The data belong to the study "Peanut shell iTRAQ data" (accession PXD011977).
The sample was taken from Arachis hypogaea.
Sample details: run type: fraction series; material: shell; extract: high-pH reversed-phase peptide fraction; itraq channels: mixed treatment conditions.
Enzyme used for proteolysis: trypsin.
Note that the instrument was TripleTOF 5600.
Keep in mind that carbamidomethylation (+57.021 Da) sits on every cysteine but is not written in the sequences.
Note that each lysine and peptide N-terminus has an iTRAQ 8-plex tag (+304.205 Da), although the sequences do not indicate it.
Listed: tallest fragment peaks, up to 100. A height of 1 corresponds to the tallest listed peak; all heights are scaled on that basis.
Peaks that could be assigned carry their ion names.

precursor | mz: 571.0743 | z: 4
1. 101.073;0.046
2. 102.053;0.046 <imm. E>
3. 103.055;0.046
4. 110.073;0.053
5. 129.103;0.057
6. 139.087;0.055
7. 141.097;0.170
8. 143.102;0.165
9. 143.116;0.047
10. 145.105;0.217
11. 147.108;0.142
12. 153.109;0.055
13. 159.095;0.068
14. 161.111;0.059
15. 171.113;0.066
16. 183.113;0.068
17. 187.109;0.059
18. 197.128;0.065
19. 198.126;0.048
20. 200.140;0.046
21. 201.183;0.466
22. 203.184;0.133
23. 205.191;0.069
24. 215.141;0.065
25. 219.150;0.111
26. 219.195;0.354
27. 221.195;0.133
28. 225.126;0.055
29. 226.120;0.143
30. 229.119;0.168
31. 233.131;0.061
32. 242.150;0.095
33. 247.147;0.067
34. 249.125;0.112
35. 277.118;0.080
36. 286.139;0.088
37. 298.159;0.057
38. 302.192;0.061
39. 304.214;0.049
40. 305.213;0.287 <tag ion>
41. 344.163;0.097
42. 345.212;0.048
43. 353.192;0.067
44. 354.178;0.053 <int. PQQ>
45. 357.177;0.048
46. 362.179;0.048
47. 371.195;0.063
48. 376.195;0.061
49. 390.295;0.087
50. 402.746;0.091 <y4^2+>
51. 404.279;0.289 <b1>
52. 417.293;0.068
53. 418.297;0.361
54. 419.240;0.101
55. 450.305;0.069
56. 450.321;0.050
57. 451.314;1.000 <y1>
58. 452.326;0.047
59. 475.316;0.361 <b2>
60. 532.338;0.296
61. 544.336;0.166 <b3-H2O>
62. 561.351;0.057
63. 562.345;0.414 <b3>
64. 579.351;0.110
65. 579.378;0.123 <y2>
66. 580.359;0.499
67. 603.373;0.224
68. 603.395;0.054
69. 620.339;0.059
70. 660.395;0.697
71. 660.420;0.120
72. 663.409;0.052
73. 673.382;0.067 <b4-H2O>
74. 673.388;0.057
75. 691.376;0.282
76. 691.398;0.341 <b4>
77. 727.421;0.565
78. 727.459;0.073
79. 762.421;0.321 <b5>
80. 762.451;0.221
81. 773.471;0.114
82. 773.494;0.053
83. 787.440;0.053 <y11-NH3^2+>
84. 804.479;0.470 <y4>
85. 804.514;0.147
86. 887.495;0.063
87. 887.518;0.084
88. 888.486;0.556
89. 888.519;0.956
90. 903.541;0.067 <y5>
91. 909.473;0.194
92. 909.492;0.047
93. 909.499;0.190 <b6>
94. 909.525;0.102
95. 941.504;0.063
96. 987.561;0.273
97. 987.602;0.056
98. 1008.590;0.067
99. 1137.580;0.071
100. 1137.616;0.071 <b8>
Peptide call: VASEAFVEIQVPQQK (99%)
Modifications: only the fixed ones; Molecular formula: C89[13C]14H169N25[15N]2O30; Precursor mass error: -11.3 ppm; Backbone bonds with an ion: 11 of 14; Precursor neutral mass: 2280.268 Da; Order taken from the database: V7-E8, I9-Q10, P12-Q13
Likely interfering peptide: LGGAGLDVFEK, 3+, precursor 572.00. Ions: 532.338 = b3 | 580.359 = y2 | 603.373 = b4 | 660.395 = b5 | 727.421 = y3